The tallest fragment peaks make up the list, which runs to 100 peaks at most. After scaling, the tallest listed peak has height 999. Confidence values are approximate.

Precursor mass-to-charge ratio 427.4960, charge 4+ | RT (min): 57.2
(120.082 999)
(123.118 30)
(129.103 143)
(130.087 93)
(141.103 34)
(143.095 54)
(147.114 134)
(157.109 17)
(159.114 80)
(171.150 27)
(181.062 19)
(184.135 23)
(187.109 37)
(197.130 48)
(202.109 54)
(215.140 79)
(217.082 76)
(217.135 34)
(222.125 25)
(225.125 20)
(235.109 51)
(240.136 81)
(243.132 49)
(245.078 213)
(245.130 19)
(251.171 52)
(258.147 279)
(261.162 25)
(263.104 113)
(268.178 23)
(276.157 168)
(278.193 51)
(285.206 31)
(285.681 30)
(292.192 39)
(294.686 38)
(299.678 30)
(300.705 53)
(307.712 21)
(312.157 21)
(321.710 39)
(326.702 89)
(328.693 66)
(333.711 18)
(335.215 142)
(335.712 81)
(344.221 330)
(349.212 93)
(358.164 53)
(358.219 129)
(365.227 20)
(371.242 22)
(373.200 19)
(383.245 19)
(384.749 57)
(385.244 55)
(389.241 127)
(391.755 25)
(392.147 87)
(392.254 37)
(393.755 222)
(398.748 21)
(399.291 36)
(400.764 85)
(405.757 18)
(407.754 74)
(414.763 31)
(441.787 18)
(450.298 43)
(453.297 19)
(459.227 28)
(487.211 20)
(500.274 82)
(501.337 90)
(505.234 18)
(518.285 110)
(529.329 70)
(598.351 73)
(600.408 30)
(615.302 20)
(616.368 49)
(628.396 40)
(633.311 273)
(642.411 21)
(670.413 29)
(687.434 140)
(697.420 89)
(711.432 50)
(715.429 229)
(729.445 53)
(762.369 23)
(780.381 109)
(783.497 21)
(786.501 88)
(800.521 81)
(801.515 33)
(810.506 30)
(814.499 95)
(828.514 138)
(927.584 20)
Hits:
1) RKPFSVVLFDEIEK	high
Modified residues: none; Calculated monoisotopic mass: 1705.9403 Da; Intensity explained: 61%; Measured neutral mass: 1705.955 Da; Order taken from the database: R1-K2, P3-F4, S5-V6
Identified fragments:
imm(F)	120.082
y1-H2O+	129.103
y1-NH3+	130.087
y1+	147.114
internal SV-CO	159.114
internal SV	187.109
internal DE-CO	217.082
internal PF-CO	217.135
internal FS	235.109
internal DE	245.078
internal PF	245.130
y2-H2O+	258.147
internal LF	261.162
internal FD	263.104
b2-NH3+	268.178
y2+	276.157
b2+	285.206
b5-H2O++	299.678
b6-H2O++	349.212
internal DEI	358.164
b6++	358.219
y3+	389.241
internal FDE	392.147
b7-H2O++	398.748
b7++	407.754
internal DEIE	487.211
y4-H2O+	500.274
a4+	501.337
internal LFDE	505.234
y4+	518.285
b4+	529.329
b5-H2O+	598.351
y5-H2O+	615.302
y5+	633.311
a6+	687.434
b6-H2O+	697.420
b6+	715.429
y6-H2O+	762.369
y6+	780.381
a7+	786.501
b7+	814.499
b8+	927.584

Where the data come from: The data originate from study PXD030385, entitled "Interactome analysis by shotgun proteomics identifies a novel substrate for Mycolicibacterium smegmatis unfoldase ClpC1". Origin (species): Mycolicibacterium smegmatis MC2 155. Recorded for this sample: strain: MC2155; treatment: anti-FLAG co-immunoprecipitation. The peptides result from digestion with trypsin. Spectra were acquired on Q Exactive.